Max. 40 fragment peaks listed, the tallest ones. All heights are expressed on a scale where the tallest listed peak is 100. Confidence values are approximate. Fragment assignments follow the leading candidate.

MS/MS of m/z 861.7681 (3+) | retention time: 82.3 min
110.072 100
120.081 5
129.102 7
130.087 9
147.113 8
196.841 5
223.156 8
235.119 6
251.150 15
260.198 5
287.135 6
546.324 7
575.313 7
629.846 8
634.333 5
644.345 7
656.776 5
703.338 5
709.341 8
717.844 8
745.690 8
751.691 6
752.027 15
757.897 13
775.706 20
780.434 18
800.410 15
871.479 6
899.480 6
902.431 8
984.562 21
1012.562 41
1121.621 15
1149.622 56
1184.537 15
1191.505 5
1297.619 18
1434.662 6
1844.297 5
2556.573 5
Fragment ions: [(110.07, "imm. H"), (129.10, "y1-H2O"), (130.09, "y1-NH3"), (147.11, "y1"), (223.16, "internal-IH-CO"), (235.12, "internal-PH"), (251.15, "internal-IH"), (260.20, "y2"), (287.14, "internal-SQA"), (546.32, "y5"), (575.31, "b10++"), (634.33, "internal-PHSQAL"), (717.84, "y12++"), (757.90, "b13++"), (780.43, "y7"), (800.41, "b7"), (871.48, "a8"), (899.48, "b8"), (902.43, "b15++"), (984.56, "a9"), (1012.56, "b9"), (1121.62, "a10"), (1149.62, "b10"), (1184.54, "y10"), (1297.62, "y11")]
Proposed peptide: TSNRPLMVIHHLDEC(+57.02)PHSQALK
ID confidence: confident, 99%
Competing matches: nothing close
Mods: carbamidomethylation on C15 | Chemical formula: C110H179N35O33S2 | Error: -0.8 ppm | Bonds covered: 11 of 21 | Species: Mus musculus | Precursor neutral mass: 2582.282 Da

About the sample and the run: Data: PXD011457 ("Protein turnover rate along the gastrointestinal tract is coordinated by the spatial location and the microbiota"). The analysed material came from Mus musculus. Recorded for this sample: fraction: SAX fraction pH 11. Cleavage enzyme: trypsin. Fragmented using HCD.